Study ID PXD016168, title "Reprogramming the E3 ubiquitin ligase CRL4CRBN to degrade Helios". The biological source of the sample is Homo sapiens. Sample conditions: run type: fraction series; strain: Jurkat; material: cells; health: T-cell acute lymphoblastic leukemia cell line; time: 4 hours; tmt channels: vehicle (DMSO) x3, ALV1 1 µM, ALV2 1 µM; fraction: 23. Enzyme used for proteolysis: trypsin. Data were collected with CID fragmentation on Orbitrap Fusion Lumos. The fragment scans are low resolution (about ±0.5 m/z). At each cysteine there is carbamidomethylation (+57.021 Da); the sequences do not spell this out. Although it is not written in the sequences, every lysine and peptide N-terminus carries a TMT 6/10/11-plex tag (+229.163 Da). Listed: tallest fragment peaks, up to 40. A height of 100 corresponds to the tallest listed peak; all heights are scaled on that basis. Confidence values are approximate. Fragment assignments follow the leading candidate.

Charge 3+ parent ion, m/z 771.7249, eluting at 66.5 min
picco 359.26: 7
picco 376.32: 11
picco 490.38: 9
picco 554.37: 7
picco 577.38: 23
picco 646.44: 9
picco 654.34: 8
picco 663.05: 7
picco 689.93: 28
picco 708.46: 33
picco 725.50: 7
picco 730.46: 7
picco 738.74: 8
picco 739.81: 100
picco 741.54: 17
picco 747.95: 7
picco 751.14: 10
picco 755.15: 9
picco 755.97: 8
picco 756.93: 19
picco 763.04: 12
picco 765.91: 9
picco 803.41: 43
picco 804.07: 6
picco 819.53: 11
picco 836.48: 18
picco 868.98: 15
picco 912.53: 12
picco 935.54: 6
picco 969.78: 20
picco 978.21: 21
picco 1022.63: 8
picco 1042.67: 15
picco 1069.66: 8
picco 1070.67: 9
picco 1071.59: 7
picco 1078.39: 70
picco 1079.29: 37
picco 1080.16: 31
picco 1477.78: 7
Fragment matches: {"376.32": "y1 +K", "490.38": "y2 +N", "577.38": "y3 +S", "708.46": "y4 +M", "836.48": "y5 +Q", "935.54": "y6 +V", "1022.63": "y7 +S", "978.21": "y15(2+)", "359.26": "b1 +E", "646.44": "b9(2+)", "689.93": "b10(2+) +S", "1477.78": "b11 +V", "739.81": "b11(2+)", "803.41": "b12(2+) +Q", "868.98": "b13(2+) +M", "912.53": "b14(2+) +S", "969.78": "b15(2+) +N", "819.53": "y5-NH3", "654.34": "b4-NH3", "730.46": "b11-H2O(2+)", "765.91": "prec-H2O(3+)"}
First choice: EVGRPMCMTSVQMSNK, 99%
Modifications: only the fixed ones
Monoisotopic mass: 2312.1515 Da
Precursor mass error: +0.6 ppm
Explained intensity: 58%
Bond coverage: 8 of 15
Species: Homo sapiens
Observed mass: 2312.153 Da
Order taken from the database: V2-T9